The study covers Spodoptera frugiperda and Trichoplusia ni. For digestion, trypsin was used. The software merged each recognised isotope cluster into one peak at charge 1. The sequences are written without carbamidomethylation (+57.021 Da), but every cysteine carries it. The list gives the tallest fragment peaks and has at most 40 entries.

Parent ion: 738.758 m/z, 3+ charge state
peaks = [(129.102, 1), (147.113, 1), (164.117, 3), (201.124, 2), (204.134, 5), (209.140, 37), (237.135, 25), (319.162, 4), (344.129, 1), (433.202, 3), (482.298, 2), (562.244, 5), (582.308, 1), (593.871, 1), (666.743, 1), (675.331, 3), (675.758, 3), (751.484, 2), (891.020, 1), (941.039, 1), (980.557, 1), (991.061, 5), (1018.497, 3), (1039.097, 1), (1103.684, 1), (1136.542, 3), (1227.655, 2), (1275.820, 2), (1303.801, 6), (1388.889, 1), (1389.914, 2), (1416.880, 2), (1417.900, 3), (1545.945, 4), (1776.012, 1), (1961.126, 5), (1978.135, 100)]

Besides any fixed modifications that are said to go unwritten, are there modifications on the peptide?
No, nothing to report.

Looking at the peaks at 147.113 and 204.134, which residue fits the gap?
gap=57.021; residue=glycine (G); residue mass=57.021

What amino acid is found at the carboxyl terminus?
Lysine [K].

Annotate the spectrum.
147.113: y1, 204.134: y2, 319.162: y3, 433.202: y4, 562.244: y5, 675.331: y6, 1227.655: y12, 941.039: y18^2, 1978.135: y19, 1039.097: y20^2, 237.135: b2, 129.102: y1-18, 1961.126: y19-17, 980.557: y19-18^2, 209.140: a2, 201.124: internal-VT, 482.298: internal-PTLAV

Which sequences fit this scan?
HVPTLAVLRPGVVTVIENDGK [99%]

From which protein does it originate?
F-ATPase delta subunit (LOC113497650, A0A7E5VYC2, Trichoplusia ni), residues 64 to 84.